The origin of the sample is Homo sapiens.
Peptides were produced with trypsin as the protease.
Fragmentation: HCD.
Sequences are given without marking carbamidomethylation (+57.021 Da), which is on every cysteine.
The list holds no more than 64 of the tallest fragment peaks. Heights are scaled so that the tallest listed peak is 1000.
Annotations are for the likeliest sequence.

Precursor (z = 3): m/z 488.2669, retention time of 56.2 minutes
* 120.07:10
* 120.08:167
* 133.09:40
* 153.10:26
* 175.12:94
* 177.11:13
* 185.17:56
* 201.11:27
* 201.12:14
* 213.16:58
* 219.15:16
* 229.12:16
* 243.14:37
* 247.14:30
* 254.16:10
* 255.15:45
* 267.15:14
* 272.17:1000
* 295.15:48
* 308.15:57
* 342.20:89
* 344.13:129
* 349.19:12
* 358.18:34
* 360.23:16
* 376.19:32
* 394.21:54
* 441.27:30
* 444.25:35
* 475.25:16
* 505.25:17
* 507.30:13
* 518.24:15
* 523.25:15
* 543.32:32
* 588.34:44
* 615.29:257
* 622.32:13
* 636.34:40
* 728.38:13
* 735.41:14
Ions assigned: 175.12 = y1 +R, 272.17 = y2 +P, 518.24 = y4 +MD, 615.29 = y5 +P, 308.15 = y5++, 728.38 = y6 +I, 213.16 = b2 +VL, 342.20 = b3 +E, 441.27 = b4 +V, 588.34 = b5 +F, 735.41 = b6 +F, 254.16 = y2-H2O, 255.15 = y2-NH3, 185.17 = a2, 201.12 = internal EV-CO, 219.15 = internal VF-CO, 229.12 = internal EV, 243.14 = internal LE, 247.14 = internal VF, 267.15 = internal FF-CO, 295.15 = internal FF, 344.13 = internal PMD, 358.18 = internal EVF-H2O, 376.19 = internal EVF, 394.21 = internal VFF, 507.30 = internal VFFI, 523.25 = internal EVFF, 120.08 = F immonium
Ranking:
  VLEVFFIPMDPR - 99%
Modifications: none
Chemical formula: C70H107N15O17S
Calculated monoisotopic mass: 1461.7690 Da
Error: +6.7 ppm
Explained intensity: 89%
Protein: Ubiquitin carboxyl-terminal hydrolase 11 (USP11, P51784)
Observed mass: 1461.779 Da